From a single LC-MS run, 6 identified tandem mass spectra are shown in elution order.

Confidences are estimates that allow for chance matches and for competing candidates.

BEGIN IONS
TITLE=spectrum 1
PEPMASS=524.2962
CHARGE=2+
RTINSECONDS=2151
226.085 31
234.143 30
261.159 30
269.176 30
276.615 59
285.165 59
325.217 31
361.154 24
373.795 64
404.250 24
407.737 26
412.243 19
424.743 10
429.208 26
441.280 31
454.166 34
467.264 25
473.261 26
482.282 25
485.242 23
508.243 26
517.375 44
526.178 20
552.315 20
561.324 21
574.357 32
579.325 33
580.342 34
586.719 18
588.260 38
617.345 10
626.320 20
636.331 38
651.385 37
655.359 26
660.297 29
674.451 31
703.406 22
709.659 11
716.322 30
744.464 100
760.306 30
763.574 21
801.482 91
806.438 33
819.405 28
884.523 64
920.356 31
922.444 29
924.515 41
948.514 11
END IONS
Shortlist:
1) VM[Oxidation]GGLGLAVSK (prob. 99%)
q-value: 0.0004
Fragment annotation: 234.143 (y2), 361.154 (b4), 404.250 (y4), 467.264 (b6-CH4SO), 574.357 (y6), 580.342 (b7-CH4SO), 651.385 (b8-CH4SO), 744.464 (y8), 801.482 (y9), 884.523 (y10-CH4SO), 948.514 (y10)

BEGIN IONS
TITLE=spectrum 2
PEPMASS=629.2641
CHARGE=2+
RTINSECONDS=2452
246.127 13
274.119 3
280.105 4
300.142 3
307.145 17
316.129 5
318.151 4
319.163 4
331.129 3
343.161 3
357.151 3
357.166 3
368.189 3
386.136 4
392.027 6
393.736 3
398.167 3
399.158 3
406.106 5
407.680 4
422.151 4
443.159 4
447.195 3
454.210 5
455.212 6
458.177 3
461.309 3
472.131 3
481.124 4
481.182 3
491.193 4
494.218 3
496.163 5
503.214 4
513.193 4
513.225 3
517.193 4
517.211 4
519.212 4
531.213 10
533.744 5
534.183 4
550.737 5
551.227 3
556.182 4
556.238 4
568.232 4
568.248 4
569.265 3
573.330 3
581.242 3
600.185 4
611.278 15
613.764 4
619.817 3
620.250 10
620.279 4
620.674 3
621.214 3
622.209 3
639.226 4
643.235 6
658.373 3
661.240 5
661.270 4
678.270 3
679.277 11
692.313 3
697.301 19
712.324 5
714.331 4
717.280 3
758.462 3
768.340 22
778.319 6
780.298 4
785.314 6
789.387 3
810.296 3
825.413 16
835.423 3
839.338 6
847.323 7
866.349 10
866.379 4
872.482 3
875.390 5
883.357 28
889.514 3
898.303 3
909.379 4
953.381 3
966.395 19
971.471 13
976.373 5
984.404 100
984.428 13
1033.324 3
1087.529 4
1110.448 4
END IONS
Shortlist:
1) SWTDAENFC[Carbamidomethyl]K (prob. 99%)
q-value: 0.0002
Fragment annotation: 246.127 (a2), 274.119 (b2), 307.145 (y2), 357.151 (b3-H2O), 422.151 (int NFC[Carbamidomethyl]), 454.210 (y3), 551.227 (y4-NH3), 568.248 (y4), 620.250 (p-H2O^2+), 679.277 (y5-H2O), 697.301 (y5), 768.340 (y6), 866.349 (y7-NH3), 883.357 (y7), 966.395 (y8-H2O), 984.404 (y8)

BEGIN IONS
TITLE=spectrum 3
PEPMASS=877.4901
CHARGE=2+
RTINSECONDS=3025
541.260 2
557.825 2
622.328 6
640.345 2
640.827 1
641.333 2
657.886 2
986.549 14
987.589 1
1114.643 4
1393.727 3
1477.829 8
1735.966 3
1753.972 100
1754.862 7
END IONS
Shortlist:
1) YIYTVKPTAEGGLITK (prob. 90%)
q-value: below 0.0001
Fragment annotation: 541.260 (b4), 557.825 (y11^2+), 622.328 (b5-H2O), 640.345 (b5), 640.827 (b12^2+), 657.886 (y13^2+), 986.549 (y10), 1114.643 (y11), 1393.727 (b13), 1477.829 (y14), 1753.972 (p)

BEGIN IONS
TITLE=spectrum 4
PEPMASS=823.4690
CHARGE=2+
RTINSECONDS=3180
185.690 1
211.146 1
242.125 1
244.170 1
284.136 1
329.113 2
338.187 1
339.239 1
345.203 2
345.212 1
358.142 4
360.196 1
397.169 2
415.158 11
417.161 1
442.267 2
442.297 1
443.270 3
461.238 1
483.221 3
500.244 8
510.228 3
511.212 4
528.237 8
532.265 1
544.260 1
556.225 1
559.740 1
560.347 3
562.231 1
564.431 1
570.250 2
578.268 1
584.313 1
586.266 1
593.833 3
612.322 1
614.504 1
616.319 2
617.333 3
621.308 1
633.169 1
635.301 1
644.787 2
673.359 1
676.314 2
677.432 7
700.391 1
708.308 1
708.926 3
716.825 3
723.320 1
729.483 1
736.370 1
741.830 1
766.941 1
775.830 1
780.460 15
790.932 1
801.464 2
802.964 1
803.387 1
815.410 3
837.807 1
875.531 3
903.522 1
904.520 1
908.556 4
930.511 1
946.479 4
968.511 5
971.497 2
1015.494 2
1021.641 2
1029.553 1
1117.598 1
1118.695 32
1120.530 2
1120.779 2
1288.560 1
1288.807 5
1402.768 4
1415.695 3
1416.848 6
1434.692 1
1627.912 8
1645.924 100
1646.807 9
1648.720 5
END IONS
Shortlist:
1) NDQGIPLKPQLPTPK (prob. 99%)
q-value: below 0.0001
Fragment annotation: 244.170 (y2), 339.239 (int PLK), 345.212 (y3), 358.142 (b3), 415.158 (b4), 442.267 (y4), 500.244 (a5), 510.228 (b5-H2O), 511.212 (b5-NH3), 528.237 (b5), 593.833 (b11-H2O^2+), 677.432 (int PLKPQL), 708.926 (y13^2+), 780.460 (y7), 908.556 (y8), 1021.641 (y9), 1118.695 (y10), 1288.807 (y12), 1402.768 (b13), 1416.848 (y13), 1645.924 (p)

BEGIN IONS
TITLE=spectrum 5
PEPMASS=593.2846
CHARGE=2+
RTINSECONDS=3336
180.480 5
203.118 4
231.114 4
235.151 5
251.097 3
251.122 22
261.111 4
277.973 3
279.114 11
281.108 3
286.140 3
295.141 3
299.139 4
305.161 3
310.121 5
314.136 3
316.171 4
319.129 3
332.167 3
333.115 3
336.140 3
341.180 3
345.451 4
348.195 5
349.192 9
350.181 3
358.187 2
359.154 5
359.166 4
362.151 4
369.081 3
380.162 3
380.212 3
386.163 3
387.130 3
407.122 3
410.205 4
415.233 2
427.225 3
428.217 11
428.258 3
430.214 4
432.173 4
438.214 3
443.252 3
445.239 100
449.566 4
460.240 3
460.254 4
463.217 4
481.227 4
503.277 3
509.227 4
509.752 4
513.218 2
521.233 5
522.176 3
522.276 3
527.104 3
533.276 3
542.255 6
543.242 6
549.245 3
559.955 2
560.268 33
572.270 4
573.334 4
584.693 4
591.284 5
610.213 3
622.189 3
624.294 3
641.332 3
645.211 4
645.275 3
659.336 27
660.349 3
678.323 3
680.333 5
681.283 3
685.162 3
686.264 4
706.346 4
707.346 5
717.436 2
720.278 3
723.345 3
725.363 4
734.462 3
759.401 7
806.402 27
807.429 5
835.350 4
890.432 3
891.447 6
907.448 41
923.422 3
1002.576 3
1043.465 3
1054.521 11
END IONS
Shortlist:
1) MFTFVDPNSK (prob. 99%)
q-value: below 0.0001
Fragment annotation: 251.122 (a2), 279.114 (b2), 362.151 (b3-H2O), 380.162 (b3), 427.225 (y4-H2O), 428.217 (y4-NH3), 445.239 (y4), 463.217 (int TFVD), 509.227 (b4-H2O), 542.255 (y5-H2O), 543.242 (y5-NH3), 560.268 (y5), 641.332 (y6-H2O), 659.336 (y6), 806.402 (y7), 890.432 (y8-NH3), 907.448 (y8), 1054.521 (y9)

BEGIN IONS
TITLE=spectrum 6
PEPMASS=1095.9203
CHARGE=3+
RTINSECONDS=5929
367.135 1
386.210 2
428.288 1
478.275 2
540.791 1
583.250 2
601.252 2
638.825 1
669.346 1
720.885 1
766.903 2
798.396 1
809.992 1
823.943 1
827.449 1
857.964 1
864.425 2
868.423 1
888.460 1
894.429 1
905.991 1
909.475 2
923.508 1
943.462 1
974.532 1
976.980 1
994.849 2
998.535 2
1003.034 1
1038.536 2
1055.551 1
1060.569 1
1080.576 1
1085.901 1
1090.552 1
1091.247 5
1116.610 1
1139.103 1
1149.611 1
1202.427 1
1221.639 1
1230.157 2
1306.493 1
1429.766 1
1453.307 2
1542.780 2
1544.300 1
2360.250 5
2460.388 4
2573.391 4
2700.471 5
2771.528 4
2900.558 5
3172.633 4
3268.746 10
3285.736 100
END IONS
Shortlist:
1) ISNAEAQIVEILNHLVTFNVATVHEDAPLK (prob. 90%)
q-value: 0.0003
Fragment annotation: 386.210 (b4), 428.288 (y4), 478.275 (int ILNH), 540.791 (y10^2+), 638.825 (y12-NH3^2+), 720.885 (y13^2+), 766.903 (b14^2+), 909.475 (b9-NH3), 923.508 (b17^2+), 1003.034 (y18^2+), 1055.551 (b10), 1080.576 (y10), 1139.103 (b21^2+), 1221.639 (y22-NH3^2+), 1230.157 (y22^2+), 1429.766 (b26^2+), 2360.250 (y21), 2700.471 (y24), 2771.528 (y25), 2900.558 (y26), 3172.633 (y29), 3285.736 (p)

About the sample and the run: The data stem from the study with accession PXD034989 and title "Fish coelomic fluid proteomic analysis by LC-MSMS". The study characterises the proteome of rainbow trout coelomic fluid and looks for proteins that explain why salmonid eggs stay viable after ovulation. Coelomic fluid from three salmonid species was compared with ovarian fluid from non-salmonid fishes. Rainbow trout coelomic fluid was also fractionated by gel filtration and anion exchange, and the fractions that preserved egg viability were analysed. The peptides result from digestion with trypsin. Instrument of acquisition: timsTOF Pro.